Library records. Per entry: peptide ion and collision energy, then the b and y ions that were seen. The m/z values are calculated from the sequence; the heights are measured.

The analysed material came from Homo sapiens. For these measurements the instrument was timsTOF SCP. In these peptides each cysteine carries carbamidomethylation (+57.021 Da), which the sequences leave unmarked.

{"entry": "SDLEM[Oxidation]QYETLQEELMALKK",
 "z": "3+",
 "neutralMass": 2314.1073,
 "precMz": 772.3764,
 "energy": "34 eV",
 "productMz": [316.150, 592.228, 652.368, 703.453, 716.889, 832.496, 862.450, 935.968, 961.539, 1000.489],
 "h": [33, 38, 100, 76, 30, 31, 62, 53, 40, 33],
 "label": ["b3", "b5", "y11^2", "y6", "y12^2", "y7", "y14^2", "y15^2", "y8", "y16^2"]}

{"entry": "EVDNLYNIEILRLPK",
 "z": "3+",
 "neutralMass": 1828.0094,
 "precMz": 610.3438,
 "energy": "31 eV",
 "productMz": [491.326, 513.351, 548.348, 571.272, 626.435, 629.880, 736.891, 739.519, 743.443, 800.956, 868.561, 981.646, 1095.688],
 "h": [75, 69, 39, 21, 54, 100, 34, 45, 31, 66, 55, 18, 31],
 "label": ["y8^2", "y4", "y9^2", "b5", "y5", "y10^2", "b12^2", "y6", "y12^2", "y13^2", "y7", "y8", "y9"]}

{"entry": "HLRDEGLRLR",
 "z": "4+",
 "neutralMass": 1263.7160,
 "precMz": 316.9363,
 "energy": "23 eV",
 "productMz": [288.203, 307.708, 354.675, 372.230, 564.336, 651.321, 708.342],
 "h": [66, 100, 64, 51, 46, 59, 41],
 "label": ["y2", "y5^2", "b6^2", "y6^2", "y9^2", "b5", "b6"]}

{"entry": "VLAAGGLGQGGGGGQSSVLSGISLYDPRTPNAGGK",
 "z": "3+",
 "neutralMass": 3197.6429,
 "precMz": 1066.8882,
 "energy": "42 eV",
 "productMz": [332.193, 412.255, 582.361, 773.405, 824.462, 995.527, 1216.612],
 "h": [83, 65, 97, 100, 54, 66, 63],
 "label": ["y4", "b5", "b7", "y15^2", "b10", "b13", "y26^2"]}

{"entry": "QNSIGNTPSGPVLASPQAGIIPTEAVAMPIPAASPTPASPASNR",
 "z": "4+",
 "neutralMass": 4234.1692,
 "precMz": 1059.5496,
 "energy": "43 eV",
 "productMz": [447.231, 450.730, 662.336, 715.337, 767.405, 832.925, 997.506, 1084.538, 1323.665],
 "h": [36, 88, 93, 87, 100, 92, 74, 87, 72],
 "label": ["y4", "y9^2", "y14^2", "b7", "y16^2", "y17^2", "y10", "y11", "y14"]}

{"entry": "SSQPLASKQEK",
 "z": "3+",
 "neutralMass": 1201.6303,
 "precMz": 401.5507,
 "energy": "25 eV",
 "productMz": [276.155, 303.130, 310.174, 345.693, 402.235, 404.214, 450.761, 513.267, 532.309, 619.341, 690.378, 803.462, 900.515],
 "h": [30, 40, 40, 65, 76, 37, 83, 23, 33, 62, 100, 17, 43],
 "label": ["y2", "b3", "y5^2", "y6^2", "y7^2", "y3", "y8^2", "b5", "y4", "y5", "y6", "y7", "y8"]}

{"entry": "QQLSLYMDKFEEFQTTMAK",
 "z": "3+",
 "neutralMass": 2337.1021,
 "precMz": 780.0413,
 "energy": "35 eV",
 "productMz": [218.150, 257.124, 349.190, 551.286, 679.344, 737.848, 803.368, 826.413, 884.900, 941.442, 955.455, 984.958, 1041.500, 1359.661],
 "h": [40, 70, 49, 29, 12, 69, 100, 34, 53, 57, 29, 39, 68, 20],
 "label": ["y2", "b2", "y3", "y5", "y6", "y12^2", "y13^2", "y7", "y14^2", "y15^2", "y8", "y16^2", "y17^2", "y11"]}

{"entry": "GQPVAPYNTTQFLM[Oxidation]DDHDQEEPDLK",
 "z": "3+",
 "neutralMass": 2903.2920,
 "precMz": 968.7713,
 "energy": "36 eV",
 "productMz": [283.140, 382.208, 453.246, 472.277, 555.757, 744.301, 988.931, 1096.476, 1226.534, 1262.053, 1360.113],
 "h": [56, 53, 100, 28, 11, 38, 31, 48, 56, 36, 64],
 "label": ["b3", "b4", "b5", "y4", "y9^2", "y12^2", "y16^2", "y18^2", "y20^2", "y21^2", "y23^2"]}

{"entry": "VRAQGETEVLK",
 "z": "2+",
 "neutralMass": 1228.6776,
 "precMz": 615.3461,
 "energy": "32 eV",
 "productMz": [260.197, 359.265, 455.272, 589.356, 641.337, 775.420, 871.427, 970.495, 974.515, 1083.579],
 "h": [93, 83, 94, 30, 100, 38, 55, 85, 75, 47],
 "label": ["y2", "y3", "b4", "y5", "b6", "y7", "b8", "b9", "y9", "b10"]}